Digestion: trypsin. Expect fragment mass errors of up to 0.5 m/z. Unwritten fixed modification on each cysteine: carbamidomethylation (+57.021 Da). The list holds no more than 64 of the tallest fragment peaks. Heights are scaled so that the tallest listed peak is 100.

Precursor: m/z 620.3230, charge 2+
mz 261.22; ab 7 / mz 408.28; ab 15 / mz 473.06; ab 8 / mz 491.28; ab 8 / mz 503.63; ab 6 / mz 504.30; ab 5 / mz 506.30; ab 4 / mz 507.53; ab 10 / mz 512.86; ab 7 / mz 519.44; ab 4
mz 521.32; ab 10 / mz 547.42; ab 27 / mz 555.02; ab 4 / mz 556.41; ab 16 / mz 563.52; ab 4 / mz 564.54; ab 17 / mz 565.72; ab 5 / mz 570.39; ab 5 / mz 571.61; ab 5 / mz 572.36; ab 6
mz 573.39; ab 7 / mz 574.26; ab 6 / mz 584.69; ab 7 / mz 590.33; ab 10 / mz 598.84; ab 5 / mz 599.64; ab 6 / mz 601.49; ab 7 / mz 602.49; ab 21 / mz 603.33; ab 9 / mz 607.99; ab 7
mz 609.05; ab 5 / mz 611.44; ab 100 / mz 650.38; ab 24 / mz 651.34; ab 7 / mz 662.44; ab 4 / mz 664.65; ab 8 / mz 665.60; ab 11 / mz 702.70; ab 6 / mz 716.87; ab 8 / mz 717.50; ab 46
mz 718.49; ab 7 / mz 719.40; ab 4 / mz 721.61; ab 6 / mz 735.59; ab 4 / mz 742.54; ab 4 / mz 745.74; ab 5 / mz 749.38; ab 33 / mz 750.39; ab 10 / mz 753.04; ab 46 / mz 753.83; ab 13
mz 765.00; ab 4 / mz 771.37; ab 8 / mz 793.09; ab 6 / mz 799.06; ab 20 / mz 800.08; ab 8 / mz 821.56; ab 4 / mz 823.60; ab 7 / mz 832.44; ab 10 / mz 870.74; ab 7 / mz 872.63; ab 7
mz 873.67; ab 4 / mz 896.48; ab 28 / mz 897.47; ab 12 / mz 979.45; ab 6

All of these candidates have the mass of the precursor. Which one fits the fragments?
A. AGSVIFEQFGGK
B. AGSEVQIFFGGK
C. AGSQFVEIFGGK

Final answer: C, AGSQFVEIFGGK. Counting the matched b and y ions gives 8 for A, 9 for B and 14 for C.

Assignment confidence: 0.99
Annotated peaks: 261.22 is y3+ | 408.28 is y4+ | 491.28 is b5+ | 521.32 is y5+ | 547.42 is y10-H2O++ | 556.41 is y10++ | 572.36 is b6-H2O+ | 573.39 is b6-NH3+ | 590.33 is b6+ | 611.44 is precursor-H2O++ | 650.38 is y6+ | 651.34 is y6+ isotope | 719.40 is b7+ | 749.38 is y7+ | 750.39 is y7+ isotope | 832.44 is b8+ | 896.48 is y8+ | 897.47 is y8+ isotope | 979.45 is b9+